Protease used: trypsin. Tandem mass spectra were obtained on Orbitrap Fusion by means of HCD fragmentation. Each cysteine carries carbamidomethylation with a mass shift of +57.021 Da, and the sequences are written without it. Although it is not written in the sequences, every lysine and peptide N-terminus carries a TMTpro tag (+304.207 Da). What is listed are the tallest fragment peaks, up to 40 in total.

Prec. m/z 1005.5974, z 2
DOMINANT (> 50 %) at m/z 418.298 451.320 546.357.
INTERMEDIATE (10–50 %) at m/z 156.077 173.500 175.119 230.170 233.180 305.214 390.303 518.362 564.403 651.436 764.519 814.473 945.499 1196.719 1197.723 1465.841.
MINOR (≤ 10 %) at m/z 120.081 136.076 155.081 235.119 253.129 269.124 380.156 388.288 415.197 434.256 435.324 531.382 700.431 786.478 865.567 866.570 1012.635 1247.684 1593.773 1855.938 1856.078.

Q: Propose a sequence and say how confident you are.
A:
  IQPGNPSFTLSLK	confident, 99%

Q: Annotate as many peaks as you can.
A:
451.320 → y1+
564.403 → y2+
651.436 → y3+
764.519 → y4+
865.567 → y5+
1012.635 → y6+
1196.719 → y8+
418.298 → b1+
546.357 → b2+
700.431 → b4+
814.473 → b5+
390.303 → a1+
518.362 → a2+
786.478 → a5+
155.081 → int. PG
269.124 → int. PGN
120.081 → imm F
305.214 → cleaved tag

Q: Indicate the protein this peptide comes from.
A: AP-1 complex subunit beta-1 (Ap1b1, P52303), residues 917 to 929.

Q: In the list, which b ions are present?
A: b1, b2, b4 and b5.